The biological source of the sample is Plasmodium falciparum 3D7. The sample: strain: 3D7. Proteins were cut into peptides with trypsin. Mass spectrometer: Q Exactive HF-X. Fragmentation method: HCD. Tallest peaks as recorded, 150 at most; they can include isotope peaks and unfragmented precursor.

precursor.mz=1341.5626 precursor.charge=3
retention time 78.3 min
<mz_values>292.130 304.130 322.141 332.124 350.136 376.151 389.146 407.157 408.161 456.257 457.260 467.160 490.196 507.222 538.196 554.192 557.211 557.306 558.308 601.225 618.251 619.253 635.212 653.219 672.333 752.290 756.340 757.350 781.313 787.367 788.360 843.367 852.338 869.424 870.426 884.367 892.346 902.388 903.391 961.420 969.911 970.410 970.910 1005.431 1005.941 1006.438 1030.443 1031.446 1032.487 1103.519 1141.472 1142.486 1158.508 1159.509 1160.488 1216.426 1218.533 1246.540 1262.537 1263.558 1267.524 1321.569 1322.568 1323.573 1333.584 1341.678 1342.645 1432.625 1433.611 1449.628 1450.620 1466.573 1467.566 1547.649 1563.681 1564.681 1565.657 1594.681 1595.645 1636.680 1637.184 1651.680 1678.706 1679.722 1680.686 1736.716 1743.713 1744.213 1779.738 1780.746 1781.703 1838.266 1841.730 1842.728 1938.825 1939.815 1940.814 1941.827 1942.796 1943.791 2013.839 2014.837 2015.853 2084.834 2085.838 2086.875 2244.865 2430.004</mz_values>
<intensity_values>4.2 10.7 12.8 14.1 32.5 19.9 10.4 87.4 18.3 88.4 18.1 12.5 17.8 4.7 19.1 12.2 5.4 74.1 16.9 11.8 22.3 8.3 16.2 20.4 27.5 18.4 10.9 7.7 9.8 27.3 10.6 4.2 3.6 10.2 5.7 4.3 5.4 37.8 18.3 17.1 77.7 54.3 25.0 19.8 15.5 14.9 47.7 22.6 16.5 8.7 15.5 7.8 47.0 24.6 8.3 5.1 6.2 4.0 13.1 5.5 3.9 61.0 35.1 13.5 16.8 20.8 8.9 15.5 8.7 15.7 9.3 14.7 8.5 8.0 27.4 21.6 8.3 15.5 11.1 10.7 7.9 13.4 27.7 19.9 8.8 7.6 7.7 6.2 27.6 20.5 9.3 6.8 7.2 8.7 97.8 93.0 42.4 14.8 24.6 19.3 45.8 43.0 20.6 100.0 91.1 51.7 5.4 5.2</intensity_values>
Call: (+42.01)-GSYGMDVDDAYLHQGQYAAPYDNQYQQDDDTPSPR (0.99)
Modifications: acetylation on the N-terminus; Chemical formula: C172H240N46O65S; Precursor mass error: +1.3 ppm; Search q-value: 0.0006; Protein match: Glideosome associated protein with multiple membrane spans 2 (PF3D7_0423500, Q8IFN1); Position in protein: 2-36; Observed mass: 4021.666 Da; Stretches of unproven order: G1-Y3, D8-H13, Q14-G15, P20-Y21, P32-R35
Peaks accounted for: {"292.130": "QY internal", "322.141": "a3", "332.124": "b3-H2O", "350.136": "b3", "376.151": "PYD internal", "389.146": "b4-H2O", "407.157": "b4", "408.161": "b4 iso1", "456.257": "y4", "457.260": "y4 iso1", "467.160": "YGMD internal", "490.196": "PYDN internal", "507.222": "y9-NH3^2", "538.196": "b5", "557.306": "y5", "558.308": "y5 iso1", "618.251": "PYDNQ internal", "619.253": "PYDNQ internal iso1", "635.212": "b6-H2O", "653.219": "b6", "672.333": "y6", "752.290": "b7", "781.313": "PYDNQY internal", "787.367": "y7", "884.367": "y8-H2O", "902.388": "y8", "903.391": "y8 iso1", "969.911": "y16^2", "970.410": "y16^2 iso1", "970.910": "y16^2 iso2", "1005.431": "y17^2", "1005.941": "y17^2 iso1", "1006.438": "y17^2 iso2", "1030.443": "y9", "1031.446": "y9 iso1", "1141.472": "y10-NH3", "1158.508": "y10", "1159.509": "y10 iso1", "1321.569": "y11", "1322.568": "y11 iso1", "1323.573": "y11 iso2", "1449.628": "y12", "1450.620": "y12 iso1", "1466.573": "b13", "1467.566": "b13 iso1", "1563.681": "y13", "1564.681": "y13 iso1", "1651.680": "b15", "1678.706": "y14", "1679.722": "y14 iso1", "1779.738": "b16", "1780.746": "b16 iso1", "1938.825": "y16", "1939.815": "y16 iso1", "1940.814": "y16 iso2", "1941.827": "y16 iso3", "1942.796": "b17", "1943.791": "b17 iso1", "2013.839": "b18", "2014.837": "b18 iso1", "2015.853": "b18 iso2"}